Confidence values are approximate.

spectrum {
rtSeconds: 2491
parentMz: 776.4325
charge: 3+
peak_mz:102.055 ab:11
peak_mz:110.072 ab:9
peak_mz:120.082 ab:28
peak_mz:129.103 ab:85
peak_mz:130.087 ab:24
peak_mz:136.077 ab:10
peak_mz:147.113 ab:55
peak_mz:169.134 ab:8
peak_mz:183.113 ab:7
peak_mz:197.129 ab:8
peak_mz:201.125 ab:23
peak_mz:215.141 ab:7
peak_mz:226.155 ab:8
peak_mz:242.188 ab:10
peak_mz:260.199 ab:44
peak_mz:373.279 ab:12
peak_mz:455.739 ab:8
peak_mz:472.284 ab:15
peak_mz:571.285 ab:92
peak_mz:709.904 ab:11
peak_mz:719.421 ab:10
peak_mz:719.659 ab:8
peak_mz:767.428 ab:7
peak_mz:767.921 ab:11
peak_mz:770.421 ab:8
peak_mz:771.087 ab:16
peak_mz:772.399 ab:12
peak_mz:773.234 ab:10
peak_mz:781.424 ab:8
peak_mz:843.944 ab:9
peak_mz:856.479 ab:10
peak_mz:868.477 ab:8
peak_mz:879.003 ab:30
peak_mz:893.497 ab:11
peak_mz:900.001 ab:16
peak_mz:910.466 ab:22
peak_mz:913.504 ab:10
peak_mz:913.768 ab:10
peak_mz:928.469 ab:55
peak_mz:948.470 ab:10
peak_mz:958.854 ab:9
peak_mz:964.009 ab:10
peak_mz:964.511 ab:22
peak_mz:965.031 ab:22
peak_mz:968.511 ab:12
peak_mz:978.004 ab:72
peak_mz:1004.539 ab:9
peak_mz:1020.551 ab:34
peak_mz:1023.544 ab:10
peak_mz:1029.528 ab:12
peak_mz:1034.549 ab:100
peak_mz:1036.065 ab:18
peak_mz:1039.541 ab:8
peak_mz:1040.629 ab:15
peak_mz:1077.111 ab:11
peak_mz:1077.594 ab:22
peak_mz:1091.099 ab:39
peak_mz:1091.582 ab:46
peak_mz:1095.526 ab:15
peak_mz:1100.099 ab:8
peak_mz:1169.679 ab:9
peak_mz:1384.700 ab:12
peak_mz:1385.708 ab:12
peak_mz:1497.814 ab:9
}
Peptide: IREGDPLEIFVDREGEVILK
ID confidence: 99%
Alternative assignments: none in contention
Mods: none
Elemental formula: C104H171N27O33
Precursor mass error: +9.6 ppm
Bond coverage: 11 of 19
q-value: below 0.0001
Source protein: Stage V sporulation protein T (DEACI_0532, A0A8S0W1U2)
Position in protein: 28-47
Precursor neutral mass: 2326.276 Da
Ion assignments: 102.06 is E immonium, 120.08 is F immonium, 129.10 is y1-H2O, 130.09 is y1-NH3, 147.11 is y1, 242.19 is y2-H2O, 260.20 is y2, 373.28 is y3, 455.74 is b8(2+), 472.28 is y8(2+), 571.29 is b5, 770.42 is precursor-H2O(3+), 781.42 is b7, 879.00 is y15(2+), 910.47 is b8, 928.47 is b16(2+), 965.03 is y17(2+), 978.00 is b17(2+), 1020.55 is y18-H2O(2+), 1023.54 is b9, 1029.53 is y18(2+), 1034.55 is b18(2+), 1091.10 is b19(2+), 1384.70 is b12, 1385.71 is b12 13C

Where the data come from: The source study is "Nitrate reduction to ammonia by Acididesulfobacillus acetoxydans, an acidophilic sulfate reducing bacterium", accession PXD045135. Taxonomy: Acididesulfobacillus acetoxydans. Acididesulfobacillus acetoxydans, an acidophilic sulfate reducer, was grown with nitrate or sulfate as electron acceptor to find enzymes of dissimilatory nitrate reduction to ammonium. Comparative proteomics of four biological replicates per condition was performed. Experimental condition: strain: DSM 29876; material: cells; medium: anoxic basal medium with glycerol and yeast extract; time: mid-exponential phase; treatment: sulfate as electron acceptor (20 mM sulfate). Proteolysis was carried out with trypsin. Mass spectrometer: Orbitrap Exploris 480. Fragmentation method: HCD.